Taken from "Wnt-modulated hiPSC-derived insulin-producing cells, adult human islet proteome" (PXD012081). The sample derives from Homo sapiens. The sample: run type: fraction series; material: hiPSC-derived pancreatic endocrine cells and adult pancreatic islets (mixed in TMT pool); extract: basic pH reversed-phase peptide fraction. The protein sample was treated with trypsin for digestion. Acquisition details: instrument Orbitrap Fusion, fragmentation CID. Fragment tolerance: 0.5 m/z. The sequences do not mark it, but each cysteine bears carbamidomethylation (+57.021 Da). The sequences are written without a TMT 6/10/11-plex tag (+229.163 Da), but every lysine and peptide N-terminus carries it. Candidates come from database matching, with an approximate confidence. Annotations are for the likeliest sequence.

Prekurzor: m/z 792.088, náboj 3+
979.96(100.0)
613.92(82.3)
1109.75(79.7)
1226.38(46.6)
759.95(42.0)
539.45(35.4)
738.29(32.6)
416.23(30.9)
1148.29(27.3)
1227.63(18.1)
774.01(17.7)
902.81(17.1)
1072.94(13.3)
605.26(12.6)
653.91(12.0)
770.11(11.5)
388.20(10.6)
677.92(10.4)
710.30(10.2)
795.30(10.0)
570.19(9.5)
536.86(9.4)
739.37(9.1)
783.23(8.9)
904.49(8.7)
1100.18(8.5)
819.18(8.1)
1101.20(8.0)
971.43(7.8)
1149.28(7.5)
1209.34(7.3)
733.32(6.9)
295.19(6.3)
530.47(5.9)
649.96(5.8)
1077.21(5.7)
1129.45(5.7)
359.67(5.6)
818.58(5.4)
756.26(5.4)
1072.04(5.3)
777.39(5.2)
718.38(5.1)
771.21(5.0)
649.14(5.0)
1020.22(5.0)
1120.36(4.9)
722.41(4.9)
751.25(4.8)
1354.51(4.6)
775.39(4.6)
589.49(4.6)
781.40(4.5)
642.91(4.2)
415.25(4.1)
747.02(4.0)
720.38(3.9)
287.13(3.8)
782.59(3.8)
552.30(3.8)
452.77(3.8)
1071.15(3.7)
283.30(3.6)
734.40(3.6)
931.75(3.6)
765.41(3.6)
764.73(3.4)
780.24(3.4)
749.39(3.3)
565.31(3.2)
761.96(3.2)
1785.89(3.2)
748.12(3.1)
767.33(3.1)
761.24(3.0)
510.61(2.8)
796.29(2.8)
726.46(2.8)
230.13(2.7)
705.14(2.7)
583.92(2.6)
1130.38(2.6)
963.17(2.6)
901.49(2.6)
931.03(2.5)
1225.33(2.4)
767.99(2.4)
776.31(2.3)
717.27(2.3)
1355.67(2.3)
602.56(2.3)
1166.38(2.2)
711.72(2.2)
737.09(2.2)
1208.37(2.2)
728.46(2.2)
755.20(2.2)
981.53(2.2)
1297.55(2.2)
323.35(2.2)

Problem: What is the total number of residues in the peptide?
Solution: Peptide length = 21 residues.

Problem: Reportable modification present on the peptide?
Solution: Negative.

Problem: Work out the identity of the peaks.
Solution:
mz,ion
287.13,b1
388.20,a2
416.23,b2
536.86,y8++
539.45,b10++
570.19,b4
589.49,y3
605.26,y10-NH3++ or y10-H2O++
613.92,y10++
653.91,y19+++
677.92,y12++
710.30,a6
718.38,y4
720.38,b6-H2O
738.29,b6
739.37,b6 isotope
777.39,b7-H2O
795.30,b7
796.29,b7 isotope
819.18,y15++
902.81,y17++
904.49,y6
979.96,y19++
1100.18,b20++
1129.45,y9
1130.38,y9 isotope
1148.29,b11
1149.28,b11 isotope
1226.38,y10
1297.55,y11
1354.51,y12
1355.67,y12 isotope
1785.89,b18

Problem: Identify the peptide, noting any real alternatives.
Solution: GEPGPAGPQGAPGPAGEEGKR (0.99)

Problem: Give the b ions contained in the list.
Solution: b1, b2, b4, b6, b7, b10, b11, b18 and b20.